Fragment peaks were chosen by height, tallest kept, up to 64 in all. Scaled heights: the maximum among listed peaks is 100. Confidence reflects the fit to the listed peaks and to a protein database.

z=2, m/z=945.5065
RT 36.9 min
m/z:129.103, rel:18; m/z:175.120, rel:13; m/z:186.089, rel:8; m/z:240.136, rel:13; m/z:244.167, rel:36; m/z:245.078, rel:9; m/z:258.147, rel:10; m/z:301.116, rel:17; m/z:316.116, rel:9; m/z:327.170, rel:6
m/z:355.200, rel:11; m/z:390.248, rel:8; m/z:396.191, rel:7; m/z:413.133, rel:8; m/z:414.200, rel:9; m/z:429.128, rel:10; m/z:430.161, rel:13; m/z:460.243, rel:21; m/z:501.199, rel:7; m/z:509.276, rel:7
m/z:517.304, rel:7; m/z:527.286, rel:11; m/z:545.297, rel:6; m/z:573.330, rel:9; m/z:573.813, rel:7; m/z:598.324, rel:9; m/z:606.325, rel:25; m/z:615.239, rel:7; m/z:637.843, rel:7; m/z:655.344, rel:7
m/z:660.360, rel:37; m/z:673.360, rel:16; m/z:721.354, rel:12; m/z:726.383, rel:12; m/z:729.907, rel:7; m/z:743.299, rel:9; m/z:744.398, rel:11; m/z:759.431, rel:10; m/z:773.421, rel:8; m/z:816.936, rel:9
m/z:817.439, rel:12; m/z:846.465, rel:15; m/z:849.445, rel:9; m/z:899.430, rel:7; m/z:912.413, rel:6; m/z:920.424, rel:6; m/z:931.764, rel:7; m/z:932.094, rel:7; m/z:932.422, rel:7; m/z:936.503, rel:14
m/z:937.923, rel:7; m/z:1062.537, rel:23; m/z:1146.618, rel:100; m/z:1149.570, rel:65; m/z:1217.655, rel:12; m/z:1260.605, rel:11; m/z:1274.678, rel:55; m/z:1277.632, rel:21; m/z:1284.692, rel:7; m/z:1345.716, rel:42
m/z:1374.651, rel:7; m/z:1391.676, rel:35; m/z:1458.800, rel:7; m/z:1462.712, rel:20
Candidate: SGLSSLAGAPSLKDSESKR (prob. 99%)
Modifications: none | Elemental formula: C78H136N24O30 | Monoisotopic mass: 1888.9854 Da | Matched intensity: 49% | Cleavages seen: 12 of 18
What each peak is:
m/z:129.103, rel:18, assignment:?; m/z:175.120, rel:13, assignment:y1; m/z:186.089, rel:8, assignment:?; m/z:240.136, rel:13, assignment:b3-H2O; m/z:244.167, rel:36, assignment:?; m/z:245.078, rel:9, assignment:?; m/z:258.147, rel:10, assignment:b3; m/z:301.116, rel:17, assignment:?; m/z:316.116, rel:9, assignment:?; m/z:327.170, rel:6, assignment:b4-H2O
m/z:355.200, rel:11, assignment:?; m/z:390.248, rel:8, assignment:y3; m/z:396.191, rel:7, assignment:?; m/z:413.133, rel:8, assignment:?; m/z:414.200, rel:9, assignment:b5-H2O; m/z:429.128, rel:10, assignment:?; m/z:430.161, rel:13, assignment:?; m/z:460.243, rel:21, assignment:?; m/z:501.199, rel:7, assignment:?; m/z:509.276, rel:7, assignment:?
m/z:517.304, rel:7, assignment:a6; m/z:527.286, rel:11, assignment:b6-H2O; m/z:545.297, rel:6, assignment:b6; m/z:573.330, rel:9, assignment:?; m/z:573.813, rel:7, assignment:y10^2; m/z:598.324, rel:9, assignment:b7-H2O; m/z:606.325, rel:25, assignment:y5; m/z:615.239, rel:7, assignment:?; m/z:637.843, rel:7, assignment:y12^2; m/z:655.344, rel:7, assignment:b8-H2O
m/z:660.360, rel:37, assignment:?; m/z:673.360, rel:16, assignment:b8; m/z:721.354, rel:12, assignment:y6; m/z:726.383, rel:12, assignment:b9-H2O; m/z:729.907, rel:7, assignment:y14^2; m/z:743.299, rel:9, assignment:?; m/z:744.398, rel:11, assignment:b9; m/z:759.431, rel:10, assignment:?; m/z:773.421, rel:8, assignment:y15^2; m/z:816.936, rel:9, assignment:y16^2
m/z:817.439, rel:12, assignment:y16^2+i; m/z:846.465, rel:15, assignment:?; m/z:849.445, rel:9, assignment:y7; m/z:899.430, rel:7, assignment:?; m/z:912.413, rel:6, assignment:?; m/z:920.424, rel:6, assignment:?; m/z:931.764, rel:7, assignment:?; m/z:932.094, rel:7, assignment:?; m/z:932.422, rel:7, assignment:?; m/z:936.503, rel:14, assignment:precursor-H2O^2
m/z:937.923, rel:7, assignment:?; m/z:1062.537, rel:23, assignment:?; m/z:1146.618, rel:100, assignment:y10; m/z:1149.570, rel:65, assignment:?; m/z:1217.655, rel:12, assignment:y11; m/z:1260.605, rel:11, assignment:?; m/z:1274.678, rel:55, assignment:y12; m/z:1277.632, rel:21, assignment:?; m/z:1284.692, rel:7, assignment:b14; m/z:1345.716, rel:42, assignment:y13
m/z:1374.651, rel:7, assignment:?; m/z:1391.676, rel:35, assignment:?; m/z:1458.800, rel:7, assignment:y14; m/z:1462.712, rel:20, assignment:?

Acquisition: Sample from Homo sapiens. The peptides come from proteins digested with trypsin. Ions fragmented via HCD.